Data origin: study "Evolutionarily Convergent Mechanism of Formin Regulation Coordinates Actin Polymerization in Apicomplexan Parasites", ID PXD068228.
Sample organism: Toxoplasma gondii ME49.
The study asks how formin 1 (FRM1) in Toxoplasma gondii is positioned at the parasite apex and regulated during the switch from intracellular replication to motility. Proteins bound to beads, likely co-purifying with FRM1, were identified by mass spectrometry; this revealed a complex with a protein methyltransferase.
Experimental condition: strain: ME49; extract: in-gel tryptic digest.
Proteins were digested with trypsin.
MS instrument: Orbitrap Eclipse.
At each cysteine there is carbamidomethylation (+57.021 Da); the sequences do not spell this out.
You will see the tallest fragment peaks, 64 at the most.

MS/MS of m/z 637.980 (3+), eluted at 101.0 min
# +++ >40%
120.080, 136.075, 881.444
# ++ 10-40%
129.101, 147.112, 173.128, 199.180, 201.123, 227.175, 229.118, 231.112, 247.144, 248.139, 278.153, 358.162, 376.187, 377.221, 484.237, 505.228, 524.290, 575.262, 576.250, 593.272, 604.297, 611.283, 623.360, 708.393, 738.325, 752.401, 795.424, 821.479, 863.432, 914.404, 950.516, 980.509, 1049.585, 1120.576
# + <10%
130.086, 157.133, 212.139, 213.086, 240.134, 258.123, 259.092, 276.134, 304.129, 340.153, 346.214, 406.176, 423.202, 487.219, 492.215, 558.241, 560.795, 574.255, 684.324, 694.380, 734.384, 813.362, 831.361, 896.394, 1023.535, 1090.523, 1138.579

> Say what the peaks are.
147.112 = y1 +K, 278.153 = y2 +M, 377.221 = y3 +V, 524.290 = y4 +F, 623.360 = y5 +V, 752.401 = y6 +E, 881.444 = y7 +E, 980.509 = y8 +V, 1138.579 = y10 +GT, 276.134 = b2 +QF, 423.202 = b3 +F, 611.283 = b5 +ST, 831.361 = b7 +YG, 129.101 = y1-H2O, 130.086 = y1-NH3, 734.384 = y6-H2O, 863.432 = y7-H2O, 1120.576 = y10-H2O, 258.123 = b2-H2O, 406.176 = b3-NH3, 593.272 = b5-H2O, 813.362 = b7-H2O, 914.404 = b8-H2O, 248.139 = a2, 173.128 = int TV-CO, 201.123 = int TV, 229.118 = int VE, 247.144 = int VF, 259.092 = int EE, 340.153 = int VEE-H2O, 346.214 = int VFV, 358.162 = int VEE, 376.187 = int EVF, 505.228 = int EEVF, 120.080 = F immonium, 136.075 = Y immonium

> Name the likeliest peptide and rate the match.
QFFSTYGTVEEVFVMK (confident, 99%)

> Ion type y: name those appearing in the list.
y1, y2, y3, y4, y5, y6, y7, y8 and y10.

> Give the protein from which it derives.
RNA recognition motif-containing protein (TGME49_321500, S8FBK6), residues 155 to 170.

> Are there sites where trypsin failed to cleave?
No.

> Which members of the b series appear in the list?
b2, b3, b5 and b7.